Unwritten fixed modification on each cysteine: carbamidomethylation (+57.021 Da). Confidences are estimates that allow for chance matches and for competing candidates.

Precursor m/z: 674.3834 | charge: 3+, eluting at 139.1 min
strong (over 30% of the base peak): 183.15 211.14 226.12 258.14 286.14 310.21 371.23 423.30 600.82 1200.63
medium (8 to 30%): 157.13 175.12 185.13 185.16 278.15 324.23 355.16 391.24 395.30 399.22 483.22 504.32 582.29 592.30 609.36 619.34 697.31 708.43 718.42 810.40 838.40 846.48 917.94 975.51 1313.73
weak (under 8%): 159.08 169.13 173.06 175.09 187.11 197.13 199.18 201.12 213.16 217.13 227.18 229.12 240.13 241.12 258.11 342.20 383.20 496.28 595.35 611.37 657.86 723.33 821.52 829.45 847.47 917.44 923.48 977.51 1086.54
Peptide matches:
  N[Deamidated]GILPIVLPQEQVDILMK, probability 65%
  N[Deamidated]GILPIVLPQEQVDLLMK, probability 30%
Measured neutral mass: 2020.128 Da
Fragment annotation for the first candidate: 310.21: int(PIV) | 211.14: int(LP) | 286.14: b3 | 1200.63: y10 | 183.15: int(LP-CO) | 423.30: int(LPIV) | 600.82: y10++ | 226.12: int(PQ) | 371.23: a4 | 258.14: a3 | 355.16: int(PQE) | 278.15: y2 | 975.51: y8 | 399.22: b4 | 708.43: b7 | 619.34: y5 | 391.24: y3 | 846.48: y7 | 697.31: int(PQEQVD) | 592.30: y10-NH3++ | 483.22: int(PQEQ) | 609.36: b6 | 185.16: int(IV-CO) | 582.29: int(PQEQV) | 504.32: y4 | 718.42: y6 | 1313.73: y11 | 324.23: int(ILP) | 496.28: b5 | 173.06: b2 | 199.18: int(IL-CO) | 829.45: y7-NH3 | 201.12: int(DI-CO) | 1086.54: y9-NH3 | 227.18: int(IL) | 258.11: int(QE) | 821.52: b8 | 229.12: int(DI) | 213.16: int(IV) | 342.20: int(DIL)

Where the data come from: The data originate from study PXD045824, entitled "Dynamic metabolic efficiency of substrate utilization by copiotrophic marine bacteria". Species listed for the study: Alteromonas macleodii and Ruegeria pomeroyi DSS-3. Conditions of this sample: strain: DSS-3; material: cells; medium: acetate. enzyme=trypsin. The mass spectrometer was Orbitrap Fusion.